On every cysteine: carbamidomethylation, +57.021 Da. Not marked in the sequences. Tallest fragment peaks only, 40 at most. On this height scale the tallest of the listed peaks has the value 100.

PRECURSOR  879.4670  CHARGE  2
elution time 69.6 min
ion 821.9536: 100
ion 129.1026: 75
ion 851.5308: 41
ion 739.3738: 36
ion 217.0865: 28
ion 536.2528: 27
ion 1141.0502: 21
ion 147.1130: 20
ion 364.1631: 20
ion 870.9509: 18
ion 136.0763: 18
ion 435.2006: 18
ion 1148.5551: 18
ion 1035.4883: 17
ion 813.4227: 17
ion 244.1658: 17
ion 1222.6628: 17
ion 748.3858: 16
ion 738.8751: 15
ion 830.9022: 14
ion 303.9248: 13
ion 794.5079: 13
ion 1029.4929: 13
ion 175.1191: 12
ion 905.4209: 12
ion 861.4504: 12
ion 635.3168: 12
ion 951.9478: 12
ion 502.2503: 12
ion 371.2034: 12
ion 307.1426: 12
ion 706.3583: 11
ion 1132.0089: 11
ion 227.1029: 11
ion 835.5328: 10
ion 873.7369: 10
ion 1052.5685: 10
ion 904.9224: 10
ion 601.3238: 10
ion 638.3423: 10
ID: DVRPITEQIAVTAGCK, probability 99%
Modified residues: only the fixed ones | Explained intensity: 47% | Bond coverage: 9 of 15 | Protein match: Carboxylesterase 1F (Ces1f, Q91WU0) | Species: Mus musculus | Neutral mass: 1756.919 Da | Residues whose order the peaks leave open: V2-R3, P4-I9
Ions assigned: 129.1026 [y1-H2O], 147.1130 [y1], 307.1426 [y2], 364.1631 [y3], 371.2034 [b3], 435.2006 [y4], 536.2528 [y5], 635.3168 [y6], 706.3583 [y7], 813.4227 [y15-NH3^2+], 821.9536 [y15^2+], 870.9509 [precursor-NH3^2+], 1052.5685 [b9], 1222.6628 [b11]

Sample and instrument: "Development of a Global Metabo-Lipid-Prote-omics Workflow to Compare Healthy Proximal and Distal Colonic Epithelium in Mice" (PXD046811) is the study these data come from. Sample: Mus musculus. The protease here was trypsin. Mass spectrometer Q Exactive HF-X, fragmentation HCD.